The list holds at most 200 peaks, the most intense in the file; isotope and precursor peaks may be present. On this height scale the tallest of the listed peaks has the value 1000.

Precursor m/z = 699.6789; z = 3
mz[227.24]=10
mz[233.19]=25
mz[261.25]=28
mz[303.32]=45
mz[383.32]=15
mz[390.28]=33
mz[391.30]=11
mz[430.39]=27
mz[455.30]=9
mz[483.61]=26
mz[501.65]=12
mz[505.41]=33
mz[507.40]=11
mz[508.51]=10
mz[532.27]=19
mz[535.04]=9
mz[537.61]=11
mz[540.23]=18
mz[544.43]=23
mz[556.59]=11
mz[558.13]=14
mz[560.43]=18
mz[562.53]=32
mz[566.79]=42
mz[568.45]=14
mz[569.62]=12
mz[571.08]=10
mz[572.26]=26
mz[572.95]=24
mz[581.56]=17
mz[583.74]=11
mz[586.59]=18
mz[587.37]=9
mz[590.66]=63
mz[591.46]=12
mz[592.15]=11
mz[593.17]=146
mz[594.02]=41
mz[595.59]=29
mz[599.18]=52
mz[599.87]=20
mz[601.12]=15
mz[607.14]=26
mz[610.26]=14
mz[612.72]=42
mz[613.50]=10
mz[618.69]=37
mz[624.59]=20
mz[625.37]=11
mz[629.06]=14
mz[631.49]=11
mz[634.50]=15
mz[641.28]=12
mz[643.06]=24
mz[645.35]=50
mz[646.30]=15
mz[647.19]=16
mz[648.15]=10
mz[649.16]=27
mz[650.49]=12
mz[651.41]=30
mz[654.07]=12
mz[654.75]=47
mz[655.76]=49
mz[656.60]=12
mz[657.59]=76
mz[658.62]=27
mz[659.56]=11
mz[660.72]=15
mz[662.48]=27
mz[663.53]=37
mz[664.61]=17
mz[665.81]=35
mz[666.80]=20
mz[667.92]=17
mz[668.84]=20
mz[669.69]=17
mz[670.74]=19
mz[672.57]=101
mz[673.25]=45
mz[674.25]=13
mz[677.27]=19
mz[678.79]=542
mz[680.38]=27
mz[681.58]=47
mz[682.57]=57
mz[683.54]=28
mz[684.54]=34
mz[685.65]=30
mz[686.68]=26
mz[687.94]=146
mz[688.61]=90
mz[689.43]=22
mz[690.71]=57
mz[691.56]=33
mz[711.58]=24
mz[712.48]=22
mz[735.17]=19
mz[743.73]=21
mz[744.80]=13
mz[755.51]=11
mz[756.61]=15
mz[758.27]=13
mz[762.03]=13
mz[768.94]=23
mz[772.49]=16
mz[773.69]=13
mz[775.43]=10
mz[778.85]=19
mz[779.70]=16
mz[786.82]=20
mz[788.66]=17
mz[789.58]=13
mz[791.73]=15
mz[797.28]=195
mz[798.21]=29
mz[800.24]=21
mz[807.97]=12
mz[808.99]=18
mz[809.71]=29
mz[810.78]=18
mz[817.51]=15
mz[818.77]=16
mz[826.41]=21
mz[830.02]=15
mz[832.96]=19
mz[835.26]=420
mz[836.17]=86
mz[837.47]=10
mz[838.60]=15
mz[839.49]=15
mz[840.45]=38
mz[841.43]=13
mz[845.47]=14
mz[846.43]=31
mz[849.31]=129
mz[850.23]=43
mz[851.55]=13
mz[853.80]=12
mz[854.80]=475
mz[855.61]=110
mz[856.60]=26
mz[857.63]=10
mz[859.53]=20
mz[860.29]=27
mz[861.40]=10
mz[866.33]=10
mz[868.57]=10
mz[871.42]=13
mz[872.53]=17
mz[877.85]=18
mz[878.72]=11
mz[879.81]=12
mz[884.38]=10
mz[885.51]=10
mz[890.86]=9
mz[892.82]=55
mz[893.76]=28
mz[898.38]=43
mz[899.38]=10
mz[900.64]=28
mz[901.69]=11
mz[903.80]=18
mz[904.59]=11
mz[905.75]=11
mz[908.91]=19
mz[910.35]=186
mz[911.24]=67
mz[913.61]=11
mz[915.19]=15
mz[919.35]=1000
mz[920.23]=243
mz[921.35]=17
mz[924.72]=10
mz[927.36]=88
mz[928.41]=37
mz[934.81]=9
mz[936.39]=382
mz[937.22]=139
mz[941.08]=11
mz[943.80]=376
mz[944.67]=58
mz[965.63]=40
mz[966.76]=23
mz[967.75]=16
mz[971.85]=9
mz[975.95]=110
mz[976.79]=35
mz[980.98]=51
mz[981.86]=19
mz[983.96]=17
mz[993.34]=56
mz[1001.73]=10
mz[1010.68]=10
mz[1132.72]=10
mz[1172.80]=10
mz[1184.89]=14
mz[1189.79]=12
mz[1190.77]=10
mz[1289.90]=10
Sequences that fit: {"M[+15.9949]LEDGNLETIGVLDYDKR": 0.99}
Molecular formula: C89H145N23O33S | Monoisotopic mass: 2096.0096 Da | Explained intensity: 25%
Marked peaks: y2 303.32, y8 965.63, y12++ 711.58, y14++ 797.28, y15++ 854.80, y16++ 919.35, y17++ 975.95, b2 261.25, b3 390.28, a2 233.19, y16-H2O++ or y16-NH3++ 910.35, b3 iso1 391.30, y8 iso1 966.76

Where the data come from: Biological source: Selaginella moellendorffii. Sample details: run type: fraction series; material: green tissue; extract: native protein extract, size exclusion chromatography; fraction: SEC fraction 05. The proteins were cleaved with trypsin. Spectra from Orbitrap Fusion Lumos. Fragment masses are of low resolution, good to about 0.5 m/z.